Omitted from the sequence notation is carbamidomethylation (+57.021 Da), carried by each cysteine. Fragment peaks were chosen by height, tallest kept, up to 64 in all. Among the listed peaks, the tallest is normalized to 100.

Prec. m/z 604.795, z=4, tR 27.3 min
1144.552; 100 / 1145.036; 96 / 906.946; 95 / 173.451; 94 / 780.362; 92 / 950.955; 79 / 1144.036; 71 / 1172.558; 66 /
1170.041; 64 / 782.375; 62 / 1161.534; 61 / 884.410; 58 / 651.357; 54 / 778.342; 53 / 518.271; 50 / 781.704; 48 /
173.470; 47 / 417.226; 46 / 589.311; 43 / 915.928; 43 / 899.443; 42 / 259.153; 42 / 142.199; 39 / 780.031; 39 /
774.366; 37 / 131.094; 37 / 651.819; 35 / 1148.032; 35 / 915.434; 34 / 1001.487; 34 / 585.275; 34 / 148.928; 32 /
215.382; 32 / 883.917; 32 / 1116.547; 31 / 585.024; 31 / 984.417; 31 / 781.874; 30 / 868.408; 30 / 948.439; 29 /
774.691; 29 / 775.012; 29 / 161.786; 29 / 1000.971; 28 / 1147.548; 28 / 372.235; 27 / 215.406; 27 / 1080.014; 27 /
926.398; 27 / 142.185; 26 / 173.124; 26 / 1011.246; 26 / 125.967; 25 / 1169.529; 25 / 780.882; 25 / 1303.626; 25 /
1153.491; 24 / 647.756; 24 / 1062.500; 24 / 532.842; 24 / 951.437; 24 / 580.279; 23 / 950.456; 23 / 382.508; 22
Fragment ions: {"131.09": "z1+ +K", "259.15": "z2+ +Q", "417.23": "z4+ +AS", "518.27": "z5+ +T", "589.31": "z6+ +A", "883.92": "z19++", "781.70": "z24+++", "651.36": "c6+", "651.82": "c13++", "950.46": "c20++", "1000.97": "c21++ +T", "1080.01": "c23++ +AS", "1144.04": "c24++ +Q"}
Peptide candidates:
#1 GLPTHQGPGHSSETPSSPGATASQK (prob. 90%)
PTMs: none | Explained intensity: 20% | Bond coverage: 8 of 24 | Stretches of unproven order: L2-Q6, G7-E13, T14-G19, A22-S23

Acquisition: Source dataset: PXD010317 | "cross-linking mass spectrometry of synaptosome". The analysed material came from Mus musculus. Recorded for this sample: run type: fraction series; strain: C57BL/6; material: cerebellum; extract: synaptosome fraction; treatment: DSSO cross-linking; fraction: SCX fraction 17. Digestion was done with trypsin. Peptides were fragmented with ETD and the spectra were recorded on LTQ Orbitrap Elite.